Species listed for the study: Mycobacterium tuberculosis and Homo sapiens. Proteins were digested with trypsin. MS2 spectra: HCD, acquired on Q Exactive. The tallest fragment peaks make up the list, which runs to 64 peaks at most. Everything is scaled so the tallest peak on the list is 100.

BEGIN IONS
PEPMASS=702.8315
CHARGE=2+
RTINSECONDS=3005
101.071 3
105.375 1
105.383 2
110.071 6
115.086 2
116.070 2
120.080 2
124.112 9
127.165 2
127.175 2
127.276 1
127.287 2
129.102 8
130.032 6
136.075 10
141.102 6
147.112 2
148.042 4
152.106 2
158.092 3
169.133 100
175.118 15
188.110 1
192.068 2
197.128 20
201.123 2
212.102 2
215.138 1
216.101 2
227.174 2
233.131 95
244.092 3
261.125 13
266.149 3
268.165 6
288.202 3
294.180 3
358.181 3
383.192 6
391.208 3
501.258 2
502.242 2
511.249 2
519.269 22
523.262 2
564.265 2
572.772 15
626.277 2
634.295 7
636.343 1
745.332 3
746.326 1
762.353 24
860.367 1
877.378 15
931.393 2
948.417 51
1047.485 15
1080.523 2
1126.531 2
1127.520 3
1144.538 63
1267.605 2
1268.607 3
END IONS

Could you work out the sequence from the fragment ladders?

The precursor at m/z 702.8315, charge 2+, has a neutral mass of 1403.648 Da.

y ions read from the C-terminal end; the starting point is water plus a proton (19.018):
y1 175.118: +156.100 = R
y2 288.202: +113.084 = L/I
y3 391.208: +103.006 = C
y4 519.269: +128.061 = Q
y5 634.295: +115.026 = D
y6 762.353: +128.058 = Q
y7 877.378: +115.025 = D
y8 948.417: +71.039 = A
y9 1047.485: +99.068 = V
y10 1144.538: +97.053 = P
Remainder from the last y ion to MH+: 260.12 = a gap that may be L/I + M(+15.99), or P + Y (this step gives no order)

The b series goes from the N-terminus, and its starting value is a proton (1.007):
b2 261.125: +260.118 = a gap that may be L/I + M(+15.99), or P + Y (this step gives no order)
b3 358.181: +97.056 = P

Together the steps give <260.118>PVADQDQCLR, with each open stretch written as its mass. Leu and Ile weigh the same, so both are written L.

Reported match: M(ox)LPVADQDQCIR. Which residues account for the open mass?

M(ox)L weighs 260.119, for the gap of 260.118.
The whole peptide comes to 1403.654 Da, against 1403.648 measured.

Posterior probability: 99%
Fragment assignments: 233.131 is a2, 1144.538 is y10, 948.417 is y8, 762.353 is y6, 519.269 is y4, 197.128 is b2-CH4SO, 1047.485 is y9, 175.118 is y1, 877.378 is y7, 572.772 is y10(2+), 261.125 is b2, 634.295 is y5, 268.165 is internal PVA, 383.192 is internal PVAD, 288.202 is y2, 294.180 is b3-CH4SO, 391.208 is y3, 358.181 is b3, 745.332 is y6-NH3, 101.071 is Q immonium, 1127.520 is y10-NH3, 158.092 is y1-NH3, 244.092 is internal DQ, 931.393 is y8-NH3, 502.242 is y4-NH3, 626.277 is internal PVADQD, 501.258 is y4-H2O, 1126.531 is y10-H2O, 564.265 is y10-NH3(2+), 511.249 is internal PVADQ